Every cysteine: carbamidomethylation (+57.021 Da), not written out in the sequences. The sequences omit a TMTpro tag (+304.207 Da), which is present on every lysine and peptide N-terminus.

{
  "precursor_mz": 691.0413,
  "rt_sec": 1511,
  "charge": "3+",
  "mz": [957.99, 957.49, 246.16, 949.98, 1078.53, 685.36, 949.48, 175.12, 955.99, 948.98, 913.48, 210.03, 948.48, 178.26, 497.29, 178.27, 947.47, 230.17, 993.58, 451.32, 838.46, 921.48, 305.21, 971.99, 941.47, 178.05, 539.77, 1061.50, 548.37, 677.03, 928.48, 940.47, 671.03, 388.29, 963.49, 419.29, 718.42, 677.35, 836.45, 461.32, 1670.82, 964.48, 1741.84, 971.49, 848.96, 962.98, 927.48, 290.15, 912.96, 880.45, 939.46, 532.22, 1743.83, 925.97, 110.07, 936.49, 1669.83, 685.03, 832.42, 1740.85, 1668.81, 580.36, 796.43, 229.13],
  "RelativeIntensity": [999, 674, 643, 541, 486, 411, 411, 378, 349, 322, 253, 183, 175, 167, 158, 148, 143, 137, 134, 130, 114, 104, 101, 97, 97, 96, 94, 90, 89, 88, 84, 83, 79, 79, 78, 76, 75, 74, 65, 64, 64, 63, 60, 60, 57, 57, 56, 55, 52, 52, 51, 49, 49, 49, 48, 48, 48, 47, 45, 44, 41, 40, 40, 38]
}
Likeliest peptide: RQEMNDKWEAR
Reliability: 99%
Alternatives: none
Theoretical neutral mass: 2070.0926 Da; Precursor mass error: +4.6 ppm; Explained intensity: 31%; Protein match: Spectrin beta chain, erythrocytic (Sptb, P15508); Neutral mass: 2070.102 Da; Order not shown by the fragments: Q2-E3, M4-D6, K7-W8
Marked peaks:
- y1, 175.12
- y2-NH3, 229.13
- y2, 246.16
- intact tag, 305.21
- b1, 461.32
- y5^2, 497.29
- b6^2, 539.77
- y8^2, 677.35
- parent-NH3^3, 685.36
- b3, 718.42
- b8^2, 848.96
- b9^2, 913.48
- y5, 993.58
- b6-NH3, 1061.50
- b6, 1078.53

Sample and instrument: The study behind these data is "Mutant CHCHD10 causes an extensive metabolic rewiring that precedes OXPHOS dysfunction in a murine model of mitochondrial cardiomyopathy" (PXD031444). The sample originates from Mus musculus. Recorded for this sample: material: heart. Proteins were cut into peptides with trypsin. Peptides were fragmented with HCD and the spectra were recorded on Orbitrap Fusion Lumos.